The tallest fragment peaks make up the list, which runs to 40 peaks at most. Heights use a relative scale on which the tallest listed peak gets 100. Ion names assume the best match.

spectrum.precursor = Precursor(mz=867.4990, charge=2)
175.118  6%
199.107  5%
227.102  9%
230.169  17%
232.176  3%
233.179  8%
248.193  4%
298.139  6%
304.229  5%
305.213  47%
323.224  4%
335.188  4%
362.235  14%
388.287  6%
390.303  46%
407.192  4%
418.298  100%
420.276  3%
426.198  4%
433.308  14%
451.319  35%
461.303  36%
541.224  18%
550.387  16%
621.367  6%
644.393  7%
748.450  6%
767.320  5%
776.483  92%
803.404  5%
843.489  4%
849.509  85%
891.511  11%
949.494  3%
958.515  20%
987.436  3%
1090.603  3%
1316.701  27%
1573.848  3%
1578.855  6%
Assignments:
* 451.319 = y1 +K(tmtpro)
* 550.387 = y2 +V
* 776.483 = y4 +PE
* 891.511 = y5 +D
* 1090.603 = y7 +AQ
* 1316.701 = y9 +PE
* 418.298 = b1 +(tmtpro)-I
* 644.393 = b3 +PE
* 843.489 = b5 +AQ
* 958.515 = b6 +D
* 433.308 = y1-H2O
* 390.303 = a1
* 199.107 = internal PE-CO
* 227.102 = internal PE
* 298.139 = internal PEA
* 426.198 = internal PEAQ
* 541.224 = internal PEAQD
* 305.213 = intact tag
Call: (tmtpro)-IPEAQDPEVK(tmtpro) (99%)
PTMs: a TMTpro tag on the N-terminus and a TMTpro tag on K10
Formula: C65[13C]14H130N14[15N]4O24
Monoisotopic mass: 1732.9856 Da
Precursor error: -1.3 ppm
From protein: Centrosomal protein of 44 kDa (Cep44, Q5HZK1)
Location: 212-221
Residues the ladder does not order: P2-E3, A4-Q5, P7-E8

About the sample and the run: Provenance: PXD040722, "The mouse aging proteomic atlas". organism=Mus musculus. Digest: trypsin. Data were collected on Orbitrap Fusion Lumos.